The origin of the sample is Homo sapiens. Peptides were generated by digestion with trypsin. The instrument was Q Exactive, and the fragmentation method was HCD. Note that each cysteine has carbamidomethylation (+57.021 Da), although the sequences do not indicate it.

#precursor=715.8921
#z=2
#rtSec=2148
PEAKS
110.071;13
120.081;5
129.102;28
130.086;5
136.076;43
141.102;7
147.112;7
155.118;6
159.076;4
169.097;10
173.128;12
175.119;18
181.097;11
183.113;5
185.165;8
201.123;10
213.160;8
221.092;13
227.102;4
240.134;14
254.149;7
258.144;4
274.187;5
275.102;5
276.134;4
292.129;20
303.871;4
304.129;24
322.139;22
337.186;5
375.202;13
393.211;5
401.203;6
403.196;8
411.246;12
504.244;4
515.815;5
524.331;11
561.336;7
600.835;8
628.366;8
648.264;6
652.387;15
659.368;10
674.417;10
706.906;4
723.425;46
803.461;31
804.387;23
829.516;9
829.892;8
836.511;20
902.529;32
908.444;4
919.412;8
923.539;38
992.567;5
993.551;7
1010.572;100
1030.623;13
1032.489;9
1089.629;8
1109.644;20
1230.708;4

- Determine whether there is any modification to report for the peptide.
  No, nothing to report.

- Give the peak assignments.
  1010.57 y9
723.43 y6
136.08 imm. Y
923.54 y8
304.13 b3-H2O
322.14 b3
836.51 y7
1109.64 y10
175.12 y1
652.39 y5
240.13 int GTV-H2O
221.09 b2
110.07 imm. H
411.25 y3
173.13 int TV-CO
524.33 y4
201.12 int TV
403.20 b4-H2O
993.55 y9-NH3
183.11 int TV-H2O
274.19 y2
992.57 y9-H2O
159.08 int GT
258.14 int GTV

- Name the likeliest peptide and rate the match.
  YGTVSSIAQLHVR (confidence 0.99)

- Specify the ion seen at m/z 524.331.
  At m/z 524.331 the ion is y4, which denotes the last 4 residues (LHVR), charge 1+.

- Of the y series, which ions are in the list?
  y1, y2, y3, y4, y5, y6, y7, y8, y9 and y10.

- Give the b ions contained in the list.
  b2 and b3.

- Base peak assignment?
  Assignment for m/z 1010.572: y9, i.e. the last 9 residues (SSIAQLHVR), charge 1+.